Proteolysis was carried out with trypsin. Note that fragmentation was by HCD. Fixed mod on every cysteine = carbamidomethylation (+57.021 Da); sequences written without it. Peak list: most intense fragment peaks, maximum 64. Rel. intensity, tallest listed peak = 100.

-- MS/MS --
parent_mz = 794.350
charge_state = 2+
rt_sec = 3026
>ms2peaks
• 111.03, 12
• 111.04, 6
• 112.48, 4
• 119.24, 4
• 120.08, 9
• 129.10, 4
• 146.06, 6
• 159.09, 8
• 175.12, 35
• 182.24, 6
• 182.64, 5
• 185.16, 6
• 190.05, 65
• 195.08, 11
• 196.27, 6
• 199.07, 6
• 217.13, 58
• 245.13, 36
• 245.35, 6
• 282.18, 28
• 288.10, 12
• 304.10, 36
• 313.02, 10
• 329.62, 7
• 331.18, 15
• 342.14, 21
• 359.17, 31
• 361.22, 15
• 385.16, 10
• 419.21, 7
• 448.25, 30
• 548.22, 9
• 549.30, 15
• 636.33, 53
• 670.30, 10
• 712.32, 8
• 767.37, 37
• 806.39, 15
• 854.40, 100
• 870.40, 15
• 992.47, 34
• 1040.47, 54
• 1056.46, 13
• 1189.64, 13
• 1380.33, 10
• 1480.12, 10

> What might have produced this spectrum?
(ac)-M(ox)NPFWSMSTSSVR (99%)

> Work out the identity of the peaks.
immonium F (120.08) | immonium W (159.09) | y1 (175.12) | b1 (190.05) | PF-CO internal (217.13) | PF internal (245.13) | b2 (304.10) | NPF internal (359.17) | y3 (361.22) | y4 (448.25) | b4 (548.22) | y5 (549.30) | y6 (636.33) | b5-CH4SO (670.30) | y7 (767.37) | y8 (854.40)

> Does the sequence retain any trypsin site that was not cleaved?
Missed cleavages: none.

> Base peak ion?
m/z 854.40 is assigned as y8, that is, the last 8 residues (SMSTSSVR), charge 1+.

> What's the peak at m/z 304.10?
Peak at m/z 304.10, assigned b2: the first 2 residues (MN), charge 1+.